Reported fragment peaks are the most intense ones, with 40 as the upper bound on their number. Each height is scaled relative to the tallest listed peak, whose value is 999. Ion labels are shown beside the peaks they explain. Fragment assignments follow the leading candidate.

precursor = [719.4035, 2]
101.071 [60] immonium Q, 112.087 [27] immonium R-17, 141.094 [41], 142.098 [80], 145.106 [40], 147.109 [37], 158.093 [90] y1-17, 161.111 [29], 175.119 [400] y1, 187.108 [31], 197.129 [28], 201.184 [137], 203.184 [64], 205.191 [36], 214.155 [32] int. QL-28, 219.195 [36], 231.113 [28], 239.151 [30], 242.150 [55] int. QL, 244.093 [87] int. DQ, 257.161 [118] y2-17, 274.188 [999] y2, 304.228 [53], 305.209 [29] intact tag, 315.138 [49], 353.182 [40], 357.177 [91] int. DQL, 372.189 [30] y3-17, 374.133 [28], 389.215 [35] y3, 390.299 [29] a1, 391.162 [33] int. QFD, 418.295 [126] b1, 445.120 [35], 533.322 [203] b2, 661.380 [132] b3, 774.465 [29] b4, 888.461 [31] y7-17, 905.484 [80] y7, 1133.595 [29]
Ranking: {"(itraq8)-LDQLQFDVR": "99%"}
Modifications: an iTRAQ 8-plex tag on the N-terminus
Chemical formula: C57[13C]7H104N17[15N]O19
Precursor error: -0.4 ppm
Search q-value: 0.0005
Observed mass: 1436.792 Da
Order not fixed by the main ion series: Q5-F6

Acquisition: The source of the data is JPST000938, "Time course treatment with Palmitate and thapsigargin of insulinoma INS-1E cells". This one is from Rattus rattus. Sample details: material: INS-1E insulinoma cells; strain: INS-1E. enzyme=trypsin. The spectra come from LTQ Orbitrap Velos, and fragmentation was by HCD.